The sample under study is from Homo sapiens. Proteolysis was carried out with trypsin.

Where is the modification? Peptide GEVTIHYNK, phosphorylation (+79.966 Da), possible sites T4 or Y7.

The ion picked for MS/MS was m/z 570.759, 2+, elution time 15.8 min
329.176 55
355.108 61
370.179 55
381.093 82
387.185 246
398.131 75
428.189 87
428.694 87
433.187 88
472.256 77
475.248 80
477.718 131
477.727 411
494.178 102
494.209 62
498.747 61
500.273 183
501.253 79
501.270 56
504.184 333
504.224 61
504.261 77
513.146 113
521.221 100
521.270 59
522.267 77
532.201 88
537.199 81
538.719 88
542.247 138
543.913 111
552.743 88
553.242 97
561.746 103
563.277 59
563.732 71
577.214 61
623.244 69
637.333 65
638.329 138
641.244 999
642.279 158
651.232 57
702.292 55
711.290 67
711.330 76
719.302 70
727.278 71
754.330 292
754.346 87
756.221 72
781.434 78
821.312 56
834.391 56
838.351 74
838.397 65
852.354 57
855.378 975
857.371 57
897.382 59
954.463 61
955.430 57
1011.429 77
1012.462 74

The observation of y3 at 504.184, y4 at 641.244 and y5 at 754.330 is consistent with Y7 and inconsistent with T4. The site of modification is Y7; the peptide is GEVTIHY[+79.9663]NK.

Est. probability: 99%
Ions assigned: [(504.184, "y3"), (641.244, "y4"), (754.330, "y5"), (855.378, "y6"), (428.189, "y6^2+"), (954.463, "y7"), (477.727, "y7^2+"), (542.247, "y8^2+"), (387.185, "b4"), (500.273, "b5"), (637.333, "b6"), (838.351, "y6-NH3"), (561.746, "p-H2O^2+"), (381.093, "int HY[+79.9663]"), (494.178, "int IHY[+79.9663]"), (428.694, "y6^2+ M+1")]